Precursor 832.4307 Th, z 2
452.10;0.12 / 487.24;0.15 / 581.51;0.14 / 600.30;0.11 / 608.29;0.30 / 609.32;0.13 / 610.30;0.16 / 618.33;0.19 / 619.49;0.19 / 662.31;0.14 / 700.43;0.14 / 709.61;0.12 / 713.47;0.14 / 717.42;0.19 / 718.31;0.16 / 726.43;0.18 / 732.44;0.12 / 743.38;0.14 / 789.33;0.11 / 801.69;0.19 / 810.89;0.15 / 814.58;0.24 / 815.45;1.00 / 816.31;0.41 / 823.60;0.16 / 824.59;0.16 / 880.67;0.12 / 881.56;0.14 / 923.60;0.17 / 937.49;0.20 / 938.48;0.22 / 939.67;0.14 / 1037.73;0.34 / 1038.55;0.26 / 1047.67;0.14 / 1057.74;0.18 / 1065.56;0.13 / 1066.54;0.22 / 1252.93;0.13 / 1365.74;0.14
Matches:
#1 GDIVTIQGYVQNNSR (high)
Mods: none
Share of listed intensity explained: 16%
Source protein: Uncharacterized protein (MXAN_2595, Q1D959)
Residues: 145-159
Residues whose order the peaks leave open: G1-I6, Q11-R15
Interpreted peaks:
618.33 y5
717.42 y6
880.67 y7
937.49 y8
1065.56 y9
600.30 y5-H2O
700.43 y6-NH3
823.60 parent-H2O++

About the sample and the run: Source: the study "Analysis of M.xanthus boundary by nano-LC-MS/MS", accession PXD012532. Sample source (organism): Myxococcus xanthus DK 1622. Recorded for this sample: strain: DK1622; material: colony cells from interaction zone; medium: CTT agar (1.5%); pairing: wild type with wild type (non-boundary); genotype: wild type. Cleavage enzyme: trypsin. Mass spectrometer: LTQ Orbitrap Velos. Fragmentation method: CID. Fragment masses are of low resolution, good to about 0.5 m/z.